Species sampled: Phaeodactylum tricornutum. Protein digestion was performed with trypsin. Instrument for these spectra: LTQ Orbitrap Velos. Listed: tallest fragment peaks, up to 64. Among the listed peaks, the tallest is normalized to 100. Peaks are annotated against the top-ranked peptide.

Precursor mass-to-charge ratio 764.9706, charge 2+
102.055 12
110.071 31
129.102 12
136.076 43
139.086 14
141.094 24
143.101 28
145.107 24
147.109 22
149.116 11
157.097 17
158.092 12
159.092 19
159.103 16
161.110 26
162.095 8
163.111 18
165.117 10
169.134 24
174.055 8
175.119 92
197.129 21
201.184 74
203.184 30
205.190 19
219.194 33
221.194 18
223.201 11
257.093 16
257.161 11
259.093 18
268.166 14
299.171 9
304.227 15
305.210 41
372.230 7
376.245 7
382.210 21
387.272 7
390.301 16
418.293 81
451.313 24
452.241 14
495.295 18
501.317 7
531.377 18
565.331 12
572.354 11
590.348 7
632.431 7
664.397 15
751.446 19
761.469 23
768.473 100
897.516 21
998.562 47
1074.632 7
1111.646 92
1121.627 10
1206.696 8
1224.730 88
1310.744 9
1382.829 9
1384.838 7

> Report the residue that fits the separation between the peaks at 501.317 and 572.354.
Peak-to-peak difference 71.037; matches alanine (A), residue mass 71.037.

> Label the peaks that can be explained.
102.055 -> E immonium, 158.092 -> y1-NH3+, 175.119 -> y1+, 257.161 -> y2-NH3+, 268.166 -> int(PVA), 299.171 -> int(ANL), 305.210 -> whole tag, 382.210 -> int(PVAN), 387.272 -> y3+, 390.301 -> a1+, 418.293 -> b1+, 495.295 -> int(PVANL), 501.317 -> y4+, 531.377 -> b2+, 572.354 -> y5+, 632.431 -> b3+, 751.446 -> y7-NH3+, 761.469 -> b4+, 768.473 -> y7+, 897.516 -> y8+, 998.562 -> y9+, 1111.646 -> y10+

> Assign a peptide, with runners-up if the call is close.
(itraq8)-ILTEPVANLVR
Certainty: 99%